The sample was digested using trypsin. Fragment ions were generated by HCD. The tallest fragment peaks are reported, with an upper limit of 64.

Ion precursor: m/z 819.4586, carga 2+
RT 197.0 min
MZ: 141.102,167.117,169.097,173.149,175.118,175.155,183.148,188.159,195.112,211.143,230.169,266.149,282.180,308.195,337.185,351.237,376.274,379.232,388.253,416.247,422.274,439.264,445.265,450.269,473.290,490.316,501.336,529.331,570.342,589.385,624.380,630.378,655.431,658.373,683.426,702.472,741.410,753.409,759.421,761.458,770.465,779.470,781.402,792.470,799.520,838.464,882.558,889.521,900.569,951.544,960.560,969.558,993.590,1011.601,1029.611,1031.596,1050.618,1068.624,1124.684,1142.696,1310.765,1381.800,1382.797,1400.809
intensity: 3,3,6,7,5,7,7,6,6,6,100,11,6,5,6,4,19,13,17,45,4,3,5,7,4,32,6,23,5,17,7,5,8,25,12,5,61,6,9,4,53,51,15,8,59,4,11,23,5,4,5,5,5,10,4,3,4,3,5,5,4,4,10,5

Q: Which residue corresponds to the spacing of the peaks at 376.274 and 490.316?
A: Gap: 114.042 | Match: asparagine (N) | Residue mass: 114.043

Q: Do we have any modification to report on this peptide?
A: Yes, a TMT 6/10/11-plex tag on the N-terminus, phosphorylation on T4 and a TMT 6/10/11-plex tag on K9.

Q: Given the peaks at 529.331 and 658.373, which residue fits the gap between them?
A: Gap of 129.042 observed, consistent with residue mass 129.043 for glutamate (E).

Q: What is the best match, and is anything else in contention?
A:
1) [+229.1629]-WLET[+79.9663]PLVNK[+229.1629] (99%)

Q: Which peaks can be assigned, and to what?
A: 230.169 intact tag | 741.410 b4-H3PO4 | 799.520 y5 | 770.465 precursor-H3PO4²⁺ | 416.247 b1 | 490.316 y2 | 658.373 b3 | 529.331 b2 | 376.274 y1 | 388.253 a1 | 589.385 y3 | 882.558 y6-H3PO4 | 1011.601 y7-H3PO4 | 183.148 internal PL-CO | 211.143 internal PL | 501.336 a2 | 630.378 a3 | 1124.684 y8-H3PO4 | 702.472 y4 | 473.290 y2-NH3 | 951.544 b6-H3PO4 | 838.464 b5-H3PO4 | 1050.618 b7-H3PO4